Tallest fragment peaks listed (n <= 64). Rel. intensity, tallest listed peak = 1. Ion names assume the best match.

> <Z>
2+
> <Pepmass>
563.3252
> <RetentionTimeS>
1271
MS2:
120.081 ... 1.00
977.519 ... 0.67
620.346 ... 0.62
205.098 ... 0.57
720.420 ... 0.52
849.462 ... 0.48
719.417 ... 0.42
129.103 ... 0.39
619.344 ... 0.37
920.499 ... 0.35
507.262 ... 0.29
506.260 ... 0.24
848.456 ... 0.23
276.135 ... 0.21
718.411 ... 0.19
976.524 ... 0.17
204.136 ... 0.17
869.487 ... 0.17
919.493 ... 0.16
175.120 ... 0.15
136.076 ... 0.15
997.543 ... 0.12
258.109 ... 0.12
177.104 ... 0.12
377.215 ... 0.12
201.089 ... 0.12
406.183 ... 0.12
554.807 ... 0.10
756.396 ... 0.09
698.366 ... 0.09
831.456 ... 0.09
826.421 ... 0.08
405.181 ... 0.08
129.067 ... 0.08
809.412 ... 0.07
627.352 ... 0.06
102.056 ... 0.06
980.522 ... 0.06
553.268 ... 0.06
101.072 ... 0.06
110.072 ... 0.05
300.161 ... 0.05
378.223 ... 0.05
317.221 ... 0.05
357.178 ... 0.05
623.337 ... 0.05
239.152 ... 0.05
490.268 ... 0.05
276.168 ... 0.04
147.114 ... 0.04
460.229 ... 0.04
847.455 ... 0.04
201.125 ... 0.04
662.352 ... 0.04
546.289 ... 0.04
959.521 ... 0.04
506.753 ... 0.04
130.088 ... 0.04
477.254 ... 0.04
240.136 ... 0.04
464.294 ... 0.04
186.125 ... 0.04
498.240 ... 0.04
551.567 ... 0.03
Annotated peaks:
| m/z | ion |
|---|---|
| 147.114 | y1 +K |
| 204.136 | y2 +G |
| 317.221 | y3 +L |
| 464.294 | y4 +F |
| 627.352 | y5 +Y |
| 756.396 | y6 +E |
| 869.487 | y7 +L |
| 997.543 | y8 +Q |
| 662.352 | b5 |
| 809.412 | b6 +F |
| 490.268 | b8^2+ +LG |
| 129.103 | y1-18 |
| 130.088 | y1-17 |
| 186.125 | y2-18 |
| 980.522 | y8-17 |
| 239.152 | b2-18 |
| 240.136 | b2-17 |
| 554.807 | precursor-17^2+ |
| 553.268 | int(LEYF) |
| 101.072 | immonium Q |
| 102.056 | immonium E |
| 120.081 | immonium F |
| 136.076 | immonium Y |
Putative peptide: KQLEYFLGK
Confidence in the match: near certain, 99%
Competing matches: none
Modified residues: none; Calculated mass: 1124.6230 Da; Mass error: +11.4 ppm; Share of listed intensity explained: 29%; Backbone bonds with an ion: 8 of 8; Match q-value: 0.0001; Protein: PRC-barrel domain protein (DEACI_1394, A0A8S0XBC6); Residues: 202-210; Stretches of unproven order: none
Apparently also in the isolation window: FGAEVLETTR [z=2] - y1 175.120, b2 205.098, b3 276.135, y2 276.168, y3 377.215, b4 405.181, y4 506.260, y5 619.344, y6 718.411, y7 847.455

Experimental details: Taxon: Acididesulfobacillus acetoxydans. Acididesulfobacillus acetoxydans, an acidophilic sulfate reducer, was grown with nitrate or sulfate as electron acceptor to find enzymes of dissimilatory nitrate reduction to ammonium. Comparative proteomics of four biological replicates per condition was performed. The sample: strain: DSM 29876; material: cells; medium: anoxic basal medium with glycerol and yeast extract; time: mid-exponential phase; treatment: sulfate as electron acceptor (20 mM sulfate). Digested with trypsin. Instrument used: Orbitrap Exploris 480. Fragmentation used: HCD.